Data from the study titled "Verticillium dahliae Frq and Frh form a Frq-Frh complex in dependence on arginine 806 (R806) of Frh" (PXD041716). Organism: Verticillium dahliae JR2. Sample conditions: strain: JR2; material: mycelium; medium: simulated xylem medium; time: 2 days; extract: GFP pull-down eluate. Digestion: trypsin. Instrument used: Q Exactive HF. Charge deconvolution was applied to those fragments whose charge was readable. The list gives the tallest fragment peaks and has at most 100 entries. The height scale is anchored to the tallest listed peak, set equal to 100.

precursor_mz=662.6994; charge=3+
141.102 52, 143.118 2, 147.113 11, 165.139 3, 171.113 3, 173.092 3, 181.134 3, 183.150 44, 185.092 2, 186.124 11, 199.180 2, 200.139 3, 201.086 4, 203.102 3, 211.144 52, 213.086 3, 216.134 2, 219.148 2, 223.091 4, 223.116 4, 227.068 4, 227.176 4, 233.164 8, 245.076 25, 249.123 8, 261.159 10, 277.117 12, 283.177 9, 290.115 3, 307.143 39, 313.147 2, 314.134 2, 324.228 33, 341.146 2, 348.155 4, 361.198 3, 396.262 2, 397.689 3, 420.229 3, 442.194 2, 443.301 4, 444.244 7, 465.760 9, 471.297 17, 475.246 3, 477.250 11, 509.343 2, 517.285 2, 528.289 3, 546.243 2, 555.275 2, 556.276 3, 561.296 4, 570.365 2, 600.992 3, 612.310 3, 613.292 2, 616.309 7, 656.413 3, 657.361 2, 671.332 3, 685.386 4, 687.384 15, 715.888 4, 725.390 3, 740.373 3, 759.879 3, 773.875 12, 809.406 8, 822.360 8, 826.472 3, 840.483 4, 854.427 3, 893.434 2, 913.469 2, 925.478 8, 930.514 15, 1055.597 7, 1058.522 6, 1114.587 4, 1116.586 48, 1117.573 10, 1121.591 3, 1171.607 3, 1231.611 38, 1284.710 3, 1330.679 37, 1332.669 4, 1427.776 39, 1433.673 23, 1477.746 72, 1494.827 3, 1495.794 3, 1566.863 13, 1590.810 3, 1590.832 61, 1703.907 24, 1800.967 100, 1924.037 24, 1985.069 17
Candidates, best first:
1. [Carbamidomethyl]-KPIIFVDGESRPLGIC[Carbamidomethyl]K (confidence 85%)
Modifications: carbamidomethylation on the N-terminus and carbamidomethylation on C16
Molecular formula: C89H148N24O25S
Theoretical neutral mass: 1985.0768 Da
Precursor error: -0.2 ppm
Backbone bonds with an ion: 13 of 16
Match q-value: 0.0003
Ions assigned: 1800.967: y16; 1477.746: y13; 1590.832: y14; 211.144: int PI; 1116.586: y10; 183.150: int PI-CO; 307.143: y2; 1231.611: y11; 1330.679: y12; 324.228: int PII; 1703.907: y15; 471.297: int PIIF; 687.384: y6; 930.514: y8; 1566.863: b14; 477.250: y4; 147.113: y1; 186.124: b1; 261.159: int IF; 465.760: y8^2+; 283.177: b2; 233.164: int IF-CO; 616.309: y11^2+; 227.176: int II; 840.483: b15^2+; 290.115: y2-NH3; 171.113: int LG; 600.992: y16^3+; 656.413: b5; 420.229: y3; 570.365: int PIIFV; 396.262: b3; 509.343: b4; 143.118: int LG-CO; 199.180: int II-CO